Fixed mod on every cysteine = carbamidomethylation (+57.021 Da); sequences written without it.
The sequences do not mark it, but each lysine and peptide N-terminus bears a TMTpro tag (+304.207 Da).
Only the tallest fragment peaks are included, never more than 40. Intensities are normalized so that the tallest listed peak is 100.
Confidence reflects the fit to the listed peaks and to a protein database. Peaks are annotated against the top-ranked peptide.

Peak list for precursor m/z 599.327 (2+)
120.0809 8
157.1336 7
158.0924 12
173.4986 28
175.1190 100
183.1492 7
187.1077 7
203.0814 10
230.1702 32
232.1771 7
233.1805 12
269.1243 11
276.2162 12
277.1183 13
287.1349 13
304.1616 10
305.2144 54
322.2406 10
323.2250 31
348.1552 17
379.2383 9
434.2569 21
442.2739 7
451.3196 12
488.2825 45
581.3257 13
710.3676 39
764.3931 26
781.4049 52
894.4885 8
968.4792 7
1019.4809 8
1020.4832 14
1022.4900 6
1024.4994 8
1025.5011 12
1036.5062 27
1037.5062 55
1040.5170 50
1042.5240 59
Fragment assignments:
y1 +R: 175.1190
y2 +E: 304.1616
y4 +AI: 488.2825
y6 +FE: 764.3931
b1 +E: 434.2569
b2 +F: 581.3257
b3 +E: 710.3676
b4 +A: 781.4049
b5 +I: 894.4885
y1-NH3: 158.0924
y2-NH3: 287.1349
internal FEA: 348.1552
immonium F: 120.0809
intact tag: 305.2144
First choice: EFEAIER, high, 99%
Elemental formula: C47[13C]7H85N11[15N]2O17; Calculated monoisotopic mass: 1196.6362 Da; Order not shown by the fragments: none

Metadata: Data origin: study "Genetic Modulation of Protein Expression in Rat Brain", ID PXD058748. The sample was taken from Rattus norvegicus. Sample conditions: material: whole brain. Proteins were cut into peptides with trypsin. Fragment spectra were generated by HCD and measured on Orbitrap Fusion.